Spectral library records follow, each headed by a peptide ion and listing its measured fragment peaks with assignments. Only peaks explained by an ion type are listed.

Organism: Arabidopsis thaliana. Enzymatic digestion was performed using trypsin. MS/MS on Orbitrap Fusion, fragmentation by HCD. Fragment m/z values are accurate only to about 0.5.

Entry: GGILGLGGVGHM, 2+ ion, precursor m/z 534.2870
228.2(0.62)[b3] 287.1(0.30)[y2] 313.3(0.11)[a4] 341.2(0.08)[b4] 344.2(0.31)[y3]
370.2(0.20)[a5] 380.2(0.10)[b5-H2O] 398.2(0.16)[b5] 443.2(0.07)[y4] 483.4(0.11)[a6]
493.3(0.06)[b6-H2O] 500.3(0.19)[y5] 525.4(0.05)[precursor-H2O++] 539.2(0.06)[y6-H2O] 550.3(0.07)[b7-H2O]
557.3(0.56)[y6] 558.2(0.25)[y6 13C] 652.3(0.08)[y7-H2O] 670.4(0.21)[y7] 671.4(0.10)[y7 13C]
727.4(1.00)[y8] 728.4(0.48)[y8 13C] 822.4(0.18)[y9-H2O] 823.4(0.05)[y9-H2O 13C] 840.5(0.39)[y9]
841.5(0.16)[y9 13C]
Conf.: 99%

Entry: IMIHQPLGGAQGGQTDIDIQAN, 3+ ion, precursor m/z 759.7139
204.1(0.84)[y2] 217.1(0.26)[a2] 314.2(0.26)[y3-H2O] 332.1(0.24)[y3] 445.3(0.30)[y4]
623.4(0.96)[b5] 624.4(0.21)[b5 13C] 695.2(0.35)[b14++] 803.0(0.52)[b16++] 833.4(0.38)[b7]
890.6(0.36)[b8] 907.9(0.19)[b18-H2O++] 917.4(1.00)[b18++] 947.5(0.16)[b9] 1000.5(0.23)[b10-H2O or y9-NH3]
1018.5(0.40)[b10] 1019.5(0.20)[b10 13C] 1146.6(0.27)[b11]
Conf.: 99%

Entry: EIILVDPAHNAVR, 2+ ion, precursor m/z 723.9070
215.2(0.29)[a2] 225.1(0.03)[b2-H2O] 243.1(0.39)[b2] 338.3(0.07)[b3-H2O] 356.2(0.34)[b3]
357.2(0.07)[b3 13C] 382.7(0.16)[y7++] 440.2(0.07)[y8++] 451.2(0.06)[b4-H2O] 459.2(0.03)[y4]
469.3(0.13)[b4] 470.2(0.02)[b4 13C] 546.4(0.10)[y10++] 568.4(0.03)[b5] 596.3(0.07)[y5]
603.1(0.21)[y11++] 714.9(0.05)[precursor-H2O++] 747.4(0.03)[y7-NH3] 764.5(1.00)[y7] 765.5(0.40)[y7 13C]
879.4(0.43)[y8] 880.5(0.22)[y8 13C] 978.5(0.39)[y9] 979.7(0.17)[y9 13C] 1091.6(0.25)[y10]
1092.6(0.13)[y10 13C] 1204.7(0.10)[y11] 1205.6(0.04)[y11 13C]
Conf.: 99%

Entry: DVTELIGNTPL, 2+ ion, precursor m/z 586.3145
215.1(0.16)[b2] 229.2(1.00)[y2] 298.1(0.07)[b3-H2O] 316.2(0.09)[b3] 330.2(0.10)[y3]
426.3(0.04)[y4-H2O] 427.2(0.13)[b4-H2O or y4-NH3] 445.2(0.19)[b4] 446.2(0.03)[b4 13C] 483.2(0.11)[y5-H2O]
530.3(0.05)[a5] 540.3(0.09)[b5-H2O] 558.3(0.19)[b5] 559.4(0.05)[b5 13C] 596.4(0.04)[y6-H2O]
614.3(0.04)[y6] 671.4(0.04)[b6]
Conf.: 99%